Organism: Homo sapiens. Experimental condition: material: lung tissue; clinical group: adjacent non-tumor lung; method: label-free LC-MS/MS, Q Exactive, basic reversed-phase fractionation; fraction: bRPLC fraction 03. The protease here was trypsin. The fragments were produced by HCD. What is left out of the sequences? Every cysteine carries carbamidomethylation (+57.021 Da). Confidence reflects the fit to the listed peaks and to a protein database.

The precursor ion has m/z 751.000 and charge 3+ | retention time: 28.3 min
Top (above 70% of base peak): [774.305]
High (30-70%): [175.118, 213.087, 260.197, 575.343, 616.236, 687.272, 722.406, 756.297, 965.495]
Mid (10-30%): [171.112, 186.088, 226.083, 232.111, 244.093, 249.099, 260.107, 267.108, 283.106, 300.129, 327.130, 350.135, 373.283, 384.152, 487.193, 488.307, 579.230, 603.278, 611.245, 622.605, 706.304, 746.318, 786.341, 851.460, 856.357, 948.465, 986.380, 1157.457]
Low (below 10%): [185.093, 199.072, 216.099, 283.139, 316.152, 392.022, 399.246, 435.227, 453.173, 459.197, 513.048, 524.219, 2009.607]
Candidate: YGEHEASPDNGQNEFSDIIK at M+1
Reliability: toss-up, 55%
Close rivals: YGEHEASPDNGQ[+0.9840]NEFSDIIK [long shot, 30%]; YGEHEASPDN[+0.9840]GQNEFSDIIK [long shot, 5%]
Protein match: Utrophin (UTRN, P46939)
Residues: 4-23
Taxon: Homo sapiens
Precursor neutral mass: 2249.978 Da (M+1 peak)
Identified fragments, taking the likeliest candidate: int SP (185.093) | int GQ (186.088) | int PD (213.087) | int NE-28 (216.099) | int NE-18 (226.083) | int NE (244.093) | int EH-18 (249.099) | y2 (260.197) | int EH (267.108) | int NGQ (300.129) | int SDI (316.152) | int PDN (327.130) | b3 (350.135) | y3 (373.283) | int PDNG (384.152) | int GEHE (453.173) | a4 (459.197) | b4 (487.193) | y4 (488.307) | y5 (575.343) | b11^2 (579.230) | b5 (616.236) | b6 (687.272) | y6 (722.406) | b7-18 (756.297) | b7 (774.305) | y7 (851.460) | y8-17 (948.465) | y8 (965.495) | b9 (986.380) | b11 (1157.457)